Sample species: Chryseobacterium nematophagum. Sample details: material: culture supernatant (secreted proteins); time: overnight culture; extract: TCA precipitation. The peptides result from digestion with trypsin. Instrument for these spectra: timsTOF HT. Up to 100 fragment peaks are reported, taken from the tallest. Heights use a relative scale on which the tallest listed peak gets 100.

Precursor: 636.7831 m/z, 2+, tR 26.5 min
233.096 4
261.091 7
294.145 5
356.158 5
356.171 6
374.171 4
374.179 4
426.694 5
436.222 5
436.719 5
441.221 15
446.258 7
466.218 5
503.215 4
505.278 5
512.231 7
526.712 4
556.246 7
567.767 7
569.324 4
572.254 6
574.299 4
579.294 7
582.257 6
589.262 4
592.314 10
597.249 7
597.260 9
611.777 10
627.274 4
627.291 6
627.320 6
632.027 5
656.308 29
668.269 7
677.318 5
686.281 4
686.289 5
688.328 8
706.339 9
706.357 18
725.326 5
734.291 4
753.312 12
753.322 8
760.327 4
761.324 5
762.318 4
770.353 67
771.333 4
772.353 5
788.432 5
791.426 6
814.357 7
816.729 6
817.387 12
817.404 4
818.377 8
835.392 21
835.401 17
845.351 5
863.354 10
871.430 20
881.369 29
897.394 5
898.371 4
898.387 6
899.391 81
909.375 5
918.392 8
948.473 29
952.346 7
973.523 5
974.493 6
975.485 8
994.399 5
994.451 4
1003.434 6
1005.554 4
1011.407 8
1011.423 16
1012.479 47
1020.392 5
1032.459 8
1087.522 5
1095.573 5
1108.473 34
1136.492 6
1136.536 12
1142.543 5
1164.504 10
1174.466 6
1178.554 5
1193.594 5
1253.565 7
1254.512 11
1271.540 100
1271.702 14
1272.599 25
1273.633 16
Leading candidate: EMIENSQFM(+15.99)K (confidence 99%)
Precursor mass error: -0.8 ppm; Matched intensity: 34%; Bond coverage: 7 of 9; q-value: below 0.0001; From protein: Elongation factor P (efp, A0A3M7TFM6); Residues: 96-105; Observed mass: 1271.552 Da; Stretches of unproven order: S6-Q7, M9-K10
Explained peaks: y2 at 294.145, y3 at 441.221, y5 at 656.308, y6 at 770.353, y7 at 899.391, y8 at 1012.479, y9++ at 572.254, b2 at 261.091, b3 at 374.171, b4 at 503.215, y4-CH4SO at 505.278, y6-NH3 at 753.322, y7-CH4SO at 835.392, y7-H2O at 881.369, y8-CH4SO at 948.473, y8-H2O at 994.451, b3-H2O at 356.158, b6-H2O at 686.281, a2 at 233.096